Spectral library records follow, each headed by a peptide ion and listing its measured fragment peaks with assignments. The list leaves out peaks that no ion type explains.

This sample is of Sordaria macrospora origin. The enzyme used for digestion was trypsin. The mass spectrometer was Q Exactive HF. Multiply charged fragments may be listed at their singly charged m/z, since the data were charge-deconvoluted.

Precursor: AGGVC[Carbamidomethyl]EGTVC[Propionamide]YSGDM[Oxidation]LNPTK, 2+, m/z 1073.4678
1315.5673|100 <y11>
345.2133|85 <y3>
1251.5664|65 <y11-CH4SO>
978.4568|51 <y9>
1141.5199|45 <y10>
257.1612|43 <a4>
1414.6320|38 <y12>
1572.7036|37 <y14>
1508.7095|30 <y14-CH4SO>
714.2893|29 <b8-H2O>
813.3573|29 <b9-H2O>
459.2580|29 <y4>
891.4263|29 <y8>
1077.5181|26 <y10-CH4SO>
1350.6445|25 <y12-CH4SO>
914.4577|24 <y9-CH4SO>
290.0807|22 <internal C[Carbamidomethyl]E>
285.1559|21 <b4>
1701.7456|19 <y15>
186.0875|17 <b3>
719.3749|16 <y6>
347.1012|15 <internal C[Carbamidomethyl]EG>
655.3767|14 <y6-CH4SO>
417.1939|12 <a5>
1515.6919|11 <y13>
574.2305|11 <b6>
248.1603|11 <y2>
445.1861|10 <b5>
1861.7692|10 <y16>
546.2363|9 <a6>
442.2283|8 <y4-NH3>
Estimated confidence: 0.90